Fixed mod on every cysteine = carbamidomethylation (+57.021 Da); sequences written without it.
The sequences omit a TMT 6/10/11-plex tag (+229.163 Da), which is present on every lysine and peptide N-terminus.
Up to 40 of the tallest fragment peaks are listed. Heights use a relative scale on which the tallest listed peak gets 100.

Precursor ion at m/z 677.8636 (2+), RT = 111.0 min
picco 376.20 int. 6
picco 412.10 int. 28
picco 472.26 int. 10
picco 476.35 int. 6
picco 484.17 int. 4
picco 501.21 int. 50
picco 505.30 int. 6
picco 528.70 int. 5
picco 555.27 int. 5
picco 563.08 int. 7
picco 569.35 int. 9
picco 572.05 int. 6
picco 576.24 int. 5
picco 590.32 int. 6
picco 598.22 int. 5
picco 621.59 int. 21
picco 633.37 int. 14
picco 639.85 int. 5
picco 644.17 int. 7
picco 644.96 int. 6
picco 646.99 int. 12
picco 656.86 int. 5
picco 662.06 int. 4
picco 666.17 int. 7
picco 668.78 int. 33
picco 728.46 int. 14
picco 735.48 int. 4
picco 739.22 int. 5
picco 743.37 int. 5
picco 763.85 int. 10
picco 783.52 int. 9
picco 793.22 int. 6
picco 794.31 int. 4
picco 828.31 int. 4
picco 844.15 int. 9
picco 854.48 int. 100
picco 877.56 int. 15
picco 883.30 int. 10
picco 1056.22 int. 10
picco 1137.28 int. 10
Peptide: EIPVDAPWQA
How sure: firm
Theoretical neutral mass: 1353.7132 Da
Bond coverage: 4 of 9
Termini: one end was not made by the enzyme
Fragment matches:
mz,ion
472.26,b(2)
484.17,y(4)-NH3
501.21,y(4)
555.27,y(5)-NH3
569.35,b(3)
668.78,p-H2O++
783.52,b(5)
854.48,b(6)
883.30,y(8)

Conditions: Sample organism: Mus musculus. Recorded for this sample: material: jejunal tissue. Protease for the digest: trypsin. Instrument: Orbitrap Fusion Lumos; fragmentation: CID. Expect fragment mass errors of up to 0.5 m/z.